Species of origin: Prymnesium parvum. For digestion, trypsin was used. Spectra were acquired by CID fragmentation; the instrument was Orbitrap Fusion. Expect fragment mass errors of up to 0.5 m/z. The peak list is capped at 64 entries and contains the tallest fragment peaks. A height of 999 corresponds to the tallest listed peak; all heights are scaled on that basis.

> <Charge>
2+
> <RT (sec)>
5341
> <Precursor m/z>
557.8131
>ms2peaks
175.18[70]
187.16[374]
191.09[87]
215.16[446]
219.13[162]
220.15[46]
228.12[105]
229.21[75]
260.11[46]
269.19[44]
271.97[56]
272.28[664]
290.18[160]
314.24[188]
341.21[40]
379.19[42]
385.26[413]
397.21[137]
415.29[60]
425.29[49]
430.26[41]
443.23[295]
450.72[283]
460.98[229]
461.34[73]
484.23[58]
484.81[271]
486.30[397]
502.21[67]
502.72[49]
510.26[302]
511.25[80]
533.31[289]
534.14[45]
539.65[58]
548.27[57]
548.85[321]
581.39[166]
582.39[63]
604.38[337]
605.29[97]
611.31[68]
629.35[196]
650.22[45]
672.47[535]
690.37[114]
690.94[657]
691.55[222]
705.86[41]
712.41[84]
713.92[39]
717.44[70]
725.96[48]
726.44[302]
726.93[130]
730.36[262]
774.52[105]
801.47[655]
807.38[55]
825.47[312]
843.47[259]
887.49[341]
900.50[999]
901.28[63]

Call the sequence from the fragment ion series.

From precursor m/z 557.8131 and charge 2+, the neutral mass comes to 1113.612 Da.

Here is the y series, read from the C-terminus and starting from water plus a proton (19.018):
y1 175.18: +156.16 = R
y2 272.28: +97.10 = P
y3 385.26: +112.98 = L/I
y4 486.30: +101.04 = T
y5 672.47: +186.17 = W
y6 801.47: +129.00 = E
y7 900.50: +99.03 = V
Step from the final y ion to the whole peptide (MH+): 214.12 = a gap, perhaps D + V, or L/I + T

The b ions, taken from the N-terminus, build up from a proton (1.007):
b2 215.16: +214.15 = a gap, perhaps D + V, or L/I + T
b3 314.24: +99.08 = V
b4 443.23: +128.99 = E
b5 629.35: +186.12 = W
b6 730.36: +101.01 = T
b7 843.47: +113.11 = L/I
What remains between the final b ion and the whole peptide (MH+, less water)? 253.14 = a gap, perhaps P + R

Together the steps give {214.15}VEWTLPR, with each open stretch written as its mass. Read L as L or I.

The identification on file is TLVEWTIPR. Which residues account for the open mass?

214.15 Da is TL, whose residues add up to 214.132.
Its calculated mass is 1113.618 Da, and the precursor gives 1113.612.

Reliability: 0.99
Ions assigned: y1 = 175.18 | y2 = 272.28 | y3 = 385.26 | y4 = 486.30 | y5 = 672.47 | y6 = 801.47 | y7 = 900.50 | y7^2 = 450.72 | b2 = 215.16 | b3 = 314.24 | b4 = 443.23 | b5 = 629.35 | b6 = 730.36 | b7 = 843.47 | b4-H2O = 425.29 | b5-H2O = 611.31 | b6-H2O = 712.41 | b7-H2O = 825.47 | a2 = 187.16 | a4 = 415.29 | p-H2O^2 = 548.85